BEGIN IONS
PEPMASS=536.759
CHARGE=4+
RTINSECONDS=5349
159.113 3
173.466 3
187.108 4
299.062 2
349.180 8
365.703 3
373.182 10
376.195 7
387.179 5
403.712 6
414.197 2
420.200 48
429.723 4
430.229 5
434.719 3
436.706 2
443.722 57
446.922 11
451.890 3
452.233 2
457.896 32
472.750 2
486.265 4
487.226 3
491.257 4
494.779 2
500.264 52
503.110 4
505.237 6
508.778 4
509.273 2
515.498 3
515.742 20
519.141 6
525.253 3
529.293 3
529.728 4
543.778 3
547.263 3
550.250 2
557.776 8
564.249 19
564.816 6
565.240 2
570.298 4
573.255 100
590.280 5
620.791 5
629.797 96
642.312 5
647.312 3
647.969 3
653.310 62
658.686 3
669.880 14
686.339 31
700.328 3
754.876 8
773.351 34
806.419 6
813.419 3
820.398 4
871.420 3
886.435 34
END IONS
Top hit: SVDKDPMLLS[+27.9949]GTHVMEGSGR, likely, 75% / SVDKDPMLLSGT[+27.9949]HVMEGSGR, unlikely, 15%
Organism: Mus musculus | Observed mass: 2143.007 Da
Peak annotations for the first candidate:
a2: 159.11
b2: 187.11
y4: 376.20
b7^2: 387.18
y12^3: 420.20
b4: 430.23
b8-H2O^2: 434.72
y8^2: 436.71
b8^2: 443.72
y13^3: 457.90
y9^2: 487.23
b9-H2O^2: 491.26
b9^2: 500.26
y5: 505.24
y10^2: 515.74
b15^3: 547.26
b10^2: 557.78
y11-H2O^2: 564.25
internal-PMLLS[+27.9949]: 570.30
y11^2: 573.26
b16^3: 590.28
y12-H2O^2: 620.79
y12^2: 629.80
b6: 642.31
y18^3: 653.31
y13^2: 686.34
b14^2: 754.88
b7: 773.35
b15^2: 820.40
b8: 886.44

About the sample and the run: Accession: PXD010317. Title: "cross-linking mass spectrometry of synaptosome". Derived from Mus musculus. Cross-linking mass spectrometry with the MS-cleavable cross-linker DSSO was used to map protein-protein interactions and complex architecture in synaptosome and microsome fractions from mouse hippocampus and cerebellum. Each preparation was fractionated by strong cation exchange and the later, higher-charged fractions were analysed by LC-MS. Recorded for this sample: run type: fraction series; strain: C57BL/6; material: cerebellum; extract: synaptosome fraction; treatment: DSSO cross-linking; fraction: SCX fraction 18. The protease here was trypsin. Fragmentation by CID; spectra measured on LTQ Orbitrap Elite.